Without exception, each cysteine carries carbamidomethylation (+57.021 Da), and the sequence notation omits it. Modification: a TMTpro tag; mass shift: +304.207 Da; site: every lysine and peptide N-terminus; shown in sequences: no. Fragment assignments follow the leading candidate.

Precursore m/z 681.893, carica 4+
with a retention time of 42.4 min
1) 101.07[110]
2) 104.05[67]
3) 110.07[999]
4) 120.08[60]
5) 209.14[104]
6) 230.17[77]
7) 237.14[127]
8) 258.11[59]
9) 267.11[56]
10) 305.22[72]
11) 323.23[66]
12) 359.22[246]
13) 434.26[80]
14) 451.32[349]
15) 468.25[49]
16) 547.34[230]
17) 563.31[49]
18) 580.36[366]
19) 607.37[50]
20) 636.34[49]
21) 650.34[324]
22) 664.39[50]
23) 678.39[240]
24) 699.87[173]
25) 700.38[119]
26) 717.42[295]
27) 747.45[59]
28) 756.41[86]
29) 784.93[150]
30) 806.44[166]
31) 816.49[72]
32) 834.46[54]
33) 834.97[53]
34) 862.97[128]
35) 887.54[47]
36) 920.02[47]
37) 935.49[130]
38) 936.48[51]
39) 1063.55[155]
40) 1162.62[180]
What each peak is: 451.32 y1+ +K, 580.36 y2+ +E, 717.42 y3+ +H, 359.22 y3++, 816.49 y4+ +V, 887.54 y5+ +A, 607.37 y9++, 434.26 b1+ +E, 547.34 b2+ +L, 678.39 b3+ +M, 806.44 b4+ +Q, 935.49 b5+ +E, 1063.55 b6+ +Q, 1162.62 b7+ +V, 650.34 b8++ +H, 699.87 b9++ +V, 756.41 b10++ +L, 784.93 b11++ +G, 834.46 b12++ +V, 862.97 b13++ +G, 209.14 int VH-CO, 237.14 int VH, 258.11 int QE, 267.11 int HE, 101.07 Q immonium, 104.05 M immonium, 110.07 H immonium, 305.22 intact tag
Plausible peptides:
#1 ELMQEQVHVLGVGLAVHEK | near certain, 99%
Chemical formula: C109[13C]14H204N28[15N]4O34S | Explained intensity: 88% | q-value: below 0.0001 | Organism: Mus musculus | Measured neutral mass: 2723.543 Da | Residues the ladder does not order: none

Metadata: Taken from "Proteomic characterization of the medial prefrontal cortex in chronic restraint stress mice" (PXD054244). The sample was obtained from Mus musculus. Sample conditions: material: medial prefrontal cortex. The proteins were cleaved with trypsin. Instrument used: Orbitrap Fusion Lumos.